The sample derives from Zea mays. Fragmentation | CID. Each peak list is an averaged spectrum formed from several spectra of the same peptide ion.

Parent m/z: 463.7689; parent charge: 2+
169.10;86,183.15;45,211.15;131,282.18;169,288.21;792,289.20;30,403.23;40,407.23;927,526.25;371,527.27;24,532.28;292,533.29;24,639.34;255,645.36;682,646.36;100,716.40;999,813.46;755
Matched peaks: 288.21 = y2 +LR; 403.23 = y3 +D; 532.28 = y4 +E; 645.36 = y5 +L; 716.40 = y6 +A; 813.46 = y7 +P; 407.23 = y7 2+; 211.15 = b2 +IP; 282.18 = b3 +A; 639.34 = b6 +LED; 183.15 = a2; 169.10 = internal PA; 526.25 = internal PALED; 289.20 = y2 13C; 646.36 = y5 13C
Assignment: IPALEDLR [99%]
PTMs: none
Explained intensity: 99%
Cleavages seen: 6 of 7